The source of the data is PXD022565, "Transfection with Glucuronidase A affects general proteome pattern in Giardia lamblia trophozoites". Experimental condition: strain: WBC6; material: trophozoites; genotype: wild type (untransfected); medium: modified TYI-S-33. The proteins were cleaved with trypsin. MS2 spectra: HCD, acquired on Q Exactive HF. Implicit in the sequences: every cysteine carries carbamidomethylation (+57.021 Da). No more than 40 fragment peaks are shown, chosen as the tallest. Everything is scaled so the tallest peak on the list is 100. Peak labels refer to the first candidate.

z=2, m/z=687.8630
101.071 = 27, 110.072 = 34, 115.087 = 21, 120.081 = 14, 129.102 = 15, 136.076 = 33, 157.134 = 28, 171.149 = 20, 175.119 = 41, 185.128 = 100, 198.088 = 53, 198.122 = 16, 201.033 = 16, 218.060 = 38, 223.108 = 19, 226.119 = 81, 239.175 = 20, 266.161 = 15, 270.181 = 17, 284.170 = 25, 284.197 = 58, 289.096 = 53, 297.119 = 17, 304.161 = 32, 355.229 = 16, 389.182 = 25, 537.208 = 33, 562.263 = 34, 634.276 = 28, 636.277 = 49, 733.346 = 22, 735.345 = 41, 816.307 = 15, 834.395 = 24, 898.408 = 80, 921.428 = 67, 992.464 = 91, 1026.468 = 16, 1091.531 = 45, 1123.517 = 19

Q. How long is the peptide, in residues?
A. 13 residues.

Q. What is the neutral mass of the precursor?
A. From (m/z − 1.00728) × 2 we get 1373.711 Da.

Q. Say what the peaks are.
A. y1 +R (175.12) | y2 +E (304.16) | y5 +TND (634.28) | y6 +V (733.35) | y7 +T (834.40) | y8 +S (921.43) | y9 +A (992.46) | y10 +V (1091.53) | b2 +IA (185.13) | b3 +V (284.20) | a2 (157.13) | internal AVV (270.18)

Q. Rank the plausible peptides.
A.
* IAVVASTVTNDER [0.99]

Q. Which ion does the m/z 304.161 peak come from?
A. The ion observed at m/z 304.161 is y2. It represents the last 2 residues (ER), charge 1+.

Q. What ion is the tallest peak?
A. m/z 185.128 is b2: the first 2 residues (IA), charge 1+.

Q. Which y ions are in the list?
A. y1, y2, y5, y6, y7, y8, y9 and y10.